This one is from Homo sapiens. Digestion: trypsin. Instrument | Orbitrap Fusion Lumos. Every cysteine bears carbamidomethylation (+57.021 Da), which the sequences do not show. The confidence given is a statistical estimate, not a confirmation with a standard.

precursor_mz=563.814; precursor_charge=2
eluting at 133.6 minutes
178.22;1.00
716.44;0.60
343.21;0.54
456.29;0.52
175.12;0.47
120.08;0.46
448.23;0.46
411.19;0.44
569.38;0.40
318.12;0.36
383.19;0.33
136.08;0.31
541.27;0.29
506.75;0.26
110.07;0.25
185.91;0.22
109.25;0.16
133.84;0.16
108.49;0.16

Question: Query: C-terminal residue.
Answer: Arginine (R).

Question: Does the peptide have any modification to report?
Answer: Yes - cyclisation to pyroglutamate on the N-terminus.

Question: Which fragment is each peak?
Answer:
175.12,y1 +R
343.21,y3 +PA
456.29,y4 +L
569.38,y5 +L
716.44,y6 +F
411.19,b4
383.19,a4
120.08,imm(F)

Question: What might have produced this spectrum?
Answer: (pyro)-QGEIFLLPAR
Conf.: 0.99
Alternative assignments: n/a

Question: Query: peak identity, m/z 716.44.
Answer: Ion y6 is the peak at m/z 716.44: the last 6 residues (FLLPAR), charge 1+.

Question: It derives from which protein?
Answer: 3-hydroxyanthranilate 3,4-dioxygenase (HAAO, P46952), residues 79 to 88.

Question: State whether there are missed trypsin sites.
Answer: The peptide contains none.